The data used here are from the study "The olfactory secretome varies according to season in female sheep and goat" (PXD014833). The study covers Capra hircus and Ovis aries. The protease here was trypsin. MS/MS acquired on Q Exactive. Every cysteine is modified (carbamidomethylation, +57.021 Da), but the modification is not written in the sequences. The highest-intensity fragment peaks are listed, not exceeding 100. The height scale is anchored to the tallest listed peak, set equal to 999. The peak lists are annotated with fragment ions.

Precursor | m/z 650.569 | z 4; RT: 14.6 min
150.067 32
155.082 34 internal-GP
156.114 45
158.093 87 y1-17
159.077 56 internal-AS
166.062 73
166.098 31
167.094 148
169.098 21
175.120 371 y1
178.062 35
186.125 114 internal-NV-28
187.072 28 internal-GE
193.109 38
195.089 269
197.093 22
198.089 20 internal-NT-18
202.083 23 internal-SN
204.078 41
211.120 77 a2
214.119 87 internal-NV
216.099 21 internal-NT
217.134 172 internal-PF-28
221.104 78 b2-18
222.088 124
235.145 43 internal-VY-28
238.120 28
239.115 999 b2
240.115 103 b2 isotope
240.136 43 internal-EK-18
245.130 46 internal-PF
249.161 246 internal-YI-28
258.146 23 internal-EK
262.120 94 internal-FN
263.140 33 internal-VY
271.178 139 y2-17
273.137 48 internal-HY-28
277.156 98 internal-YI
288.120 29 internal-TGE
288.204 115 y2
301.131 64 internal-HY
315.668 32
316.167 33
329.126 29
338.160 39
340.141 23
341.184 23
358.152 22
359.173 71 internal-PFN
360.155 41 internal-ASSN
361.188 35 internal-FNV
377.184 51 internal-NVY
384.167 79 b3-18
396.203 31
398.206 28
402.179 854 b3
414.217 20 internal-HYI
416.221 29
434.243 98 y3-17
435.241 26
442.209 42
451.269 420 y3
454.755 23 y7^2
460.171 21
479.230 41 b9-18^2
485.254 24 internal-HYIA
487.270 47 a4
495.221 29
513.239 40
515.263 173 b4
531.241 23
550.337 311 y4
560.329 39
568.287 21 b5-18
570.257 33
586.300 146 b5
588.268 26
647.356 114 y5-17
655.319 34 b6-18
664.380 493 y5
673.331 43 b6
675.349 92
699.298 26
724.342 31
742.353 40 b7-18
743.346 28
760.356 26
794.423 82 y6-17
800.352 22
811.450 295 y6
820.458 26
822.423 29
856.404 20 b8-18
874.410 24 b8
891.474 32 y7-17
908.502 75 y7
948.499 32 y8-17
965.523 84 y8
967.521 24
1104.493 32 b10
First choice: THYIASSNTEKTGEN[+0.9840]GPFNVYLR
How sure: possible, 60%
Other candidates: THYIASSNTEKTGENGPFNVYLR picked at isotope +1 (unlikely, 25%)
The extra dalton could be deamidation or an isotope peak.